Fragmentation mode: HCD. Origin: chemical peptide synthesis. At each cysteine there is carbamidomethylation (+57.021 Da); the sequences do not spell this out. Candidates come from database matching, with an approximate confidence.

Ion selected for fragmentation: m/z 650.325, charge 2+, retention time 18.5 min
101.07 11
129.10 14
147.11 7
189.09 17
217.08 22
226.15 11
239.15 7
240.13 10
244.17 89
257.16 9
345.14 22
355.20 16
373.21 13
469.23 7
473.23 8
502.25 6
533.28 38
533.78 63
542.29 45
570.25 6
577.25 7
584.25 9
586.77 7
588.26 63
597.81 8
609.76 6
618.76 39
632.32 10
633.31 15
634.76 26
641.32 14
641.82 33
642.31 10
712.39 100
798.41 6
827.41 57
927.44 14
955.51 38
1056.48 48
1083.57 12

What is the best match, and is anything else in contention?
SEQKDPLEEPK (99%)

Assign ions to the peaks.
y1	147.11
y2	244.17
y3	373.21
y4	502.25
y6	712.39
y7	827.41
y8	955.51
y9	1083.57
y9²⁺	542.29
b2	217.08
b3	345.14
b4	473.23
b5	588.26
b7	798.41
b8	927.44
b9	1056.48
y1-H2O	129.10
y2-H2O	226.15
y3-H2O	355.20
y9-H2O²⁺	533.28
y9-NH3²⁺	533.78
y10-H2O²⁺	597.81
b5-H2O	570.25
a2	189.09
precursor-H2O²⁺	641.32
internal-QK	257.16
internal-PLEE	469.23
Imm-Q	101.07